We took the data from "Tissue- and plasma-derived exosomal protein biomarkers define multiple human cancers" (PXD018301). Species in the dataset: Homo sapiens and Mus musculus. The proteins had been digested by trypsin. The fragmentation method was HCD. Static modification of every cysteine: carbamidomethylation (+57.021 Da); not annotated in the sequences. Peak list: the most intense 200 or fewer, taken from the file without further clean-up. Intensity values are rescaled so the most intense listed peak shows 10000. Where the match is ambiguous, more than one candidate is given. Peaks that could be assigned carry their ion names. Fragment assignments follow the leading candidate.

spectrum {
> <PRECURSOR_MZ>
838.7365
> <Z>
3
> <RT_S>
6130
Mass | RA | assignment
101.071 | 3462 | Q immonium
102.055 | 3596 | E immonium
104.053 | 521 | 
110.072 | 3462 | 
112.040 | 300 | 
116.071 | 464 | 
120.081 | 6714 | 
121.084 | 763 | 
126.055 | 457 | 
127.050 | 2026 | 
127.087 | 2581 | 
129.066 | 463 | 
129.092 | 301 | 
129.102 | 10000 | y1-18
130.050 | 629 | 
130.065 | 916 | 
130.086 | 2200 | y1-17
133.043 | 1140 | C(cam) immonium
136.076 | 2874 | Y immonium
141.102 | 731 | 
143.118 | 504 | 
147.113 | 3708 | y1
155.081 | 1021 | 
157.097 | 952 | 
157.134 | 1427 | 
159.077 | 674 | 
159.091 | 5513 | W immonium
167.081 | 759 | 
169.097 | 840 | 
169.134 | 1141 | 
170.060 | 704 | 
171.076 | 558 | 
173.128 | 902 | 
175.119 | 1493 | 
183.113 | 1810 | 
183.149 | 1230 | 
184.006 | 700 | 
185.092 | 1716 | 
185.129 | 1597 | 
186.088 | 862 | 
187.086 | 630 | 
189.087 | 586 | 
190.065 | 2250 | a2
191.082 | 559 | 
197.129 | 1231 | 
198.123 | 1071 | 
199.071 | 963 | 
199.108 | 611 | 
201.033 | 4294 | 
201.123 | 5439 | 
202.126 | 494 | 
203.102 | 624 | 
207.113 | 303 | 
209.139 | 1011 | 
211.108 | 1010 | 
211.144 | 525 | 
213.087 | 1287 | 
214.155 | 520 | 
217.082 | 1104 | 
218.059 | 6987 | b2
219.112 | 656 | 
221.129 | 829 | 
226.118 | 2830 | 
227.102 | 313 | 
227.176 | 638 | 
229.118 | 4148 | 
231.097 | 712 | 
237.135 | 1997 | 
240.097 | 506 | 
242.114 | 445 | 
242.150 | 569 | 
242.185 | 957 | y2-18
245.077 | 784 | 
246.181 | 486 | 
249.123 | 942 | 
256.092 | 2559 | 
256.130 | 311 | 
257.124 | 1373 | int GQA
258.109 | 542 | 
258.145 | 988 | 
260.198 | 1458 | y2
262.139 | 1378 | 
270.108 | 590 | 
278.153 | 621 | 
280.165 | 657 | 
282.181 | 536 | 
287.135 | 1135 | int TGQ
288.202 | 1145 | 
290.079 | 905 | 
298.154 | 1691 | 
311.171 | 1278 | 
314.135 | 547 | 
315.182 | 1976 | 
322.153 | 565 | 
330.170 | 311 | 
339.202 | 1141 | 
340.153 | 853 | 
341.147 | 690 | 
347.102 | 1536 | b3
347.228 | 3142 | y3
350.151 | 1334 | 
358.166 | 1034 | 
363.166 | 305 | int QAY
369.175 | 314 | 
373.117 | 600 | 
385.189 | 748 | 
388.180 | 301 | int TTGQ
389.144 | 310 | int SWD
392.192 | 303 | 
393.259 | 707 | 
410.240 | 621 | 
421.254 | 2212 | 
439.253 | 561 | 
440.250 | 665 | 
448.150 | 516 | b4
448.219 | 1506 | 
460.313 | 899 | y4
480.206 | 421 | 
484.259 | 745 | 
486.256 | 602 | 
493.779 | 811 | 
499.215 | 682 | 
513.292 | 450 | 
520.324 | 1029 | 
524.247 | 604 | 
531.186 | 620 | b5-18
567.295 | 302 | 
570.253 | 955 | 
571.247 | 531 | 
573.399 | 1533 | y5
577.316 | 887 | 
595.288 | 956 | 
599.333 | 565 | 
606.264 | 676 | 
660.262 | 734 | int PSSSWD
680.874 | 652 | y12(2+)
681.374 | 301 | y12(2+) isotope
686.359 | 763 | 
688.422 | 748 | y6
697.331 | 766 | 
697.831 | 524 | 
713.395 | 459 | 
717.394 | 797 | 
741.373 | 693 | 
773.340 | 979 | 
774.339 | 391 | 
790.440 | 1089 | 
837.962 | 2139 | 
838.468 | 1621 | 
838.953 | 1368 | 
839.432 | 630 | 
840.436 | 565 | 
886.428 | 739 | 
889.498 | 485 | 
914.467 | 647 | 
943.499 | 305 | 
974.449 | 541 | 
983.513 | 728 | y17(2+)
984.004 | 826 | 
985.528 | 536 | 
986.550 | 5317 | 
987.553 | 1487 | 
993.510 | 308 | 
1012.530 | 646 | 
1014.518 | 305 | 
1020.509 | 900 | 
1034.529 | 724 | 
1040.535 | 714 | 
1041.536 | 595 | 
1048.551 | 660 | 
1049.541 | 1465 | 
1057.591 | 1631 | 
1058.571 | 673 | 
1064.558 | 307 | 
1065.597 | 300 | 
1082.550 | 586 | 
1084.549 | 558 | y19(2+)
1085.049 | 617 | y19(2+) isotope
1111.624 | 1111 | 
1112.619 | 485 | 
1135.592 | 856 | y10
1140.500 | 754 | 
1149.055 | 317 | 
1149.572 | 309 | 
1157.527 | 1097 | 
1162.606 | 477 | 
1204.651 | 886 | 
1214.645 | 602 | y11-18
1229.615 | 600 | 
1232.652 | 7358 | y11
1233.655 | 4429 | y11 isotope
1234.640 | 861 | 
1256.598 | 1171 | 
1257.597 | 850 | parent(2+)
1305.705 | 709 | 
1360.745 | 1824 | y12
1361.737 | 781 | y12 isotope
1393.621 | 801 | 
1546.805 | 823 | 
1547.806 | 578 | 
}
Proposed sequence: GCETTGQAYWKPSSSWDLISLK (prob. 99%)
Molecular formula: C112H168N28O36S; Precursor mass error: -0.8 ppm; Intensity explained: 32%; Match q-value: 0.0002; Observed mass: 2513.188 Da